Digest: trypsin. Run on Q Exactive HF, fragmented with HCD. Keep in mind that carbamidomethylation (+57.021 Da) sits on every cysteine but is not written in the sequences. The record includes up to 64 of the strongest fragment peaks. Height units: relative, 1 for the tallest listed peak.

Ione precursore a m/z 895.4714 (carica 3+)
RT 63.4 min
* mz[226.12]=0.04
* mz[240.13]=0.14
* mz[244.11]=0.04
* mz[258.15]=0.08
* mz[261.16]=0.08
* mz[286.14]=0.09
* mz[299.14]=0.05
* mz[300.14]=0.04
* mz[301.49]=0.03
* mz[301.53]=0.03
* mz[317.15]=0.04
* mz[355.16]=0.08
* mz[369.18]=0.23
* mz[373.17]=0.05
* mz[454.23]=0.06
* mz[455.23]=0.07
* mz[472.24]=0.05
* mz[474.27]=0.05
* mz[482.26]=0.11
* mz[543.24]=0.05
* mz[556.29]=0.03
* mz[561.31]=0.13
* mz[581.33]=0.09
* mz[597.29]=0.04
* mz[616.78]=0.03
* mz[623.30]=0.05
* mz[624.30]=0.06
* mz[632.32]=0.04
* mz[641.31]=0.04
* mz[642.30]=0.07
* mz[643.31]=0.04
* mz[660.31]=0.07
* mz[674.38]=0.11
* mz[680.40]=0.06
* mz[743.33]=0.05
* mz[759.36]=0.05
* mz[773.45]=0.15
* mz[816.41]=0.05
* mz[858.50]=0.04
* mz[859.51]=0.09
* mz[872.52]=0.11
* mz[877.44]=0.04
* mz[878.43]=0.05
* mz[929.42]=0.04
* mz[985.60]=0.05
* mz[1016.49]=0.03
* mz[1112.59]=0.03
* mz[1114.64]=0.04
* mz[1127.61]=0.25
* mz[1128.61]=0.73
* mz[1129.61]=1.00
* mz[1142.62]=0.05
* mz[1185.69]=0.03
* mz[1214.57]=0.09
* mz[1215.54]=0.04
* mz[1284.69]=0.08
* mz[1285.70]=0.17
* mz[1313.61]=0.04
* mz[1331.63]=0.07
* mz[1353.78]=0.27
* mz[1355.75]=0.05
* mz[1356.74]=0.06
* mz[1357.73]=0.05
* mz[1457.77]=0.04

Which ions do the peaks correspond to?
240.13 [int. PAA], 258.15 [a3], 261.16 [y2], 286.14 [b3], 355.16 [b4-H2O], 369.18 [int. PAAE], 373.17 [b4], 454.23 [b5-H2O], 472.24 [b5], 474.27 [y4], 482.26 [int. PAAEL], 561.31 [y5], 581.33 [int. PAAELV], 616.78 [b12++], 674.38 [y6], 773.45 [y7], 816.41 [b8], 872.52 [y8], 985.60 [y9], 1016.49 [b10], 1114.64 [y10], 1185.69 [y11], 1214.57 [b12-H2O], 1215.54 [b12-NH3], 1313.61 [b13-H2O], 1331.63 [b13], 1353.78 [y13]

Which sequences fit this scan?
(+42.01)-SGVSVTKDAEDTVPAAELVVLSNVNK, very strong, 99%

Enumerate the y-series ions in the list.
y2, y4, y5, y6, y7, y8, y9, y10, y11 and y13.

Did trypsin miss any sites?
Number missed: 1, directly after K7.